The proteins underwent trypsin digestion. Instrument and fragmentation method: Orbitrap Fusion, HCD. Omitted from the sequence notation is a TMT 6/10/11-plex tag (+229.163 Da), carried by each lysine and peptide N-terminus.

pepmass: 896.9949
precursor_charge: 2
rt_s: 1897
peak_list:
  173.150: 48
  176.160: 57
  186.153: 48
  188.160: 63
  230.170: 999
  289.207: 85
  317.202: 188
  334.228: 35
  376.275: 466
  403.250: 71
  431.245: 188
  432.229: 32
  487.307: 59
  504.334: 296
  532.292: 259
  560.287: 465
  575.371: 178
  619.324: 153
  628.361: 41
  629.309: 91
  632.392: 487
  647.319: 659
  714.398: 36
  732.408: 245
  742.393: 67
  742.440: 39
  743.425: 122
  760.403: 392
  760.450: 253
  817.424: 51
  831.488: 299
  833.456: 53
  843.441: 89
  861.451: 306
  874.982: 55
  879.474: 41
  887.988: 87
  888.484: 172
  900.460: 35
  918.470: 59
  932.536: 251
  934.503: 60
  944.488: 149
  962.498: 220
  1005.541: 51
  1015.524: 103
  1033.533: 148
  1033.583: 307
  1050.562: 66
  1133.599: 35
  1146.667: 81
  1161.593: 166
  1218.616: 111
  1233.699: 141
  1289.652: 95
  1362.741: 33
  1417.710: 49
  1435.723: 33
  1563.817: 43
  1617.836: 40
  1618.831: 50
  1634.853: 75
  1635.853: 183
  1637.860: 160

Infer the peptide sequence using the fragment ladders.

Precursor: m/z 896.9949; charge: 2+; neutral mass: 1791.975 Da.

Reading from the C-terminal end, the y series starts at water plus a proton (19.018):
y1 376.275: +357.257 = K(+229.16)
y2 504.334: +128.059 = Q
y3 575.371: +71.037 = A
y4 632.392: +57.021 = G
y5 760.450: +128.058 = Q
y6 831.488: +71.038 = A
y7 932.536: +101.048 = T
y8 1033.583: +101.047 = T
y9 1146.667: +113.084 = L/I
y10 1233.699: +87.032 = S
y11 1362.741: +129.042 = E
Taking the last y ion from MH+ leaves 430.24 = a mass that would fit N + S, after taking off the terminal +229.16

b ions read from the N-terminal end; the starting point is a proton (1.007):
b1 317.202: +316.195 = S with the terminal +229.16
b2 431.245: +114.043 = N
b3 560.287: +129.042 = E
b4 647.319: +87.032 = S
b5 760.403: +113.084 = L/I
b6 861.451: +101.048 = T
b7 962.498: +101.047 = T
b8 1033.533: +71.035 = A
b9 1161.593: +128.060 = Q
b10 1218.616: +57.023 = G
b11 1289.652: +71.036 = A
b12 1417.710: +128.058 = Q
From the last b ion up to MH+ less water: 357.26 = K(+229.16)

Peptide matched to the spectrum: SNESITTAQGAQK, computed mass 1791.973 Da. The steps do not tell L from I, so the letters chosen there are not shown by the ladders.

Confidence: 0.99
Assigned peaks:
ion	m/z
whole tag	230.170
b(4)+	647.319
y(4)+	632.392
y(1)+	376.275
b(3)+	560.287
b(5)+	760.403
y(8)+	1033.583
b(6)+	861.451
y(6)+	831.488
y(2)+	504.334
a(3)+	532.292
y(5)+	760.450
y(7)+	932.536
a(5)+	732.408
b(7)+	962.498
b(1)+	317.202
b(2)+	431.245
y(3)+	575.371
prec-NH3++	888.484
b(9)+	1161.593
a(4)+	619.324
b(7)-H2O+	944.488
b(8)+	1033.533
y(10)+	1233.699
y(5)-NH3+	743.425
b(10)+	1218.616
b(8)-H2O+	1015.524
b(11)+	1289.652
b(4)-H2O+	629.309
b(6)-H2O+	843.441
prec-H2O++	887.988
a(1)+	289.207
y(9)+	1146.667
a(2)+	403.250
b(5)-H2O+	742.393
a(7)+	934.503
y(2)-NH3+	487.307
a(6)+	833.456
a(8)+	1005.541
b(12)+	1417.710
a(9)+	1133.599
y(11)+	1362.741